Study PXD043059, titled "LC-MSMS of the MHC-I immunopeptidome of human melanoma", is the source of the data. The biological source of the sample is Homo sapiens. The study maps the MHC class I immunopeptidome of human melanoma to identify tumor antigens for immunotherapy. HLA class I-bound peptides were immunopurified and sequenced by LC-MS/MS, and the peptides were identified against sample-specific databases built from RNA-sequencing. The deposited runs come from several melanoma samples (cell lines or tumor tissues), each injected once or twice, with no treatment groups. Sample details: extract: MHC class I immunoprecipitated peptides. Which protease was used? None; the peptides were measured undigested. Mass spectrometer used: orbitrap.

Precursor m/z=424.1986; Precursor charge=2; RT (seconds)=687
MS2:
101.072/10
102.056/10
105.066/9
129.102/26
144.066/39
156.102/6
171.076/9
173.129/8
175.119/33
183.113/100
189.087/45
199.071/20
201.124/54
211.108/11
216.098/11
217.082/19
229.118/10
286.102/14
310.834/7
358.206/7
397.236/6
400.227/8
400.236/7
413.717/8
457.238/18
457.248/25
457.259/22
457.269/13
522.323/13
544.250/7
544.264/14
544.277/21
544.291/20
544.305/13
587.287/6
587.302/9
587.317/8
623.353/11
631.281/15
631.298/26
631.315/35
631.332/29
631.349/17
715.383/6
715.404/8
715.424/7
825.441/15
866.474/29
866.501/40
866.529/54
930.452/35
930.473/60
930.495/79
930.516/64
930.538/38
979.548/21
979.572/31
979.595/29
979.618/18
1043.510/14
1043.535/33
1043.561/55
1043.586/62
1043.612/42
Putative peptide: DTSSGGPAR (fairly confident, 90%)
Molecular formula: C32H54N12O15
Theoretical neutral mass: 846.3832 Da
Matched intensity: 14%
Bond coverage: 5 of 8
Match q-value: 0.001
Source protein: Protein transport protein Sec61 subunit alpha isoform 1 (SEC61A1, P61619)
Location: 326-334
Fragment assignments: {"y1": 175.119, "a2": 189.087, "b2-H2O": 199.071, "b2": 217.082, "b3-H2O": 286.102, "y4": 400.227, "y5": 457.248, "y6": 544.277, "y7": 631.315}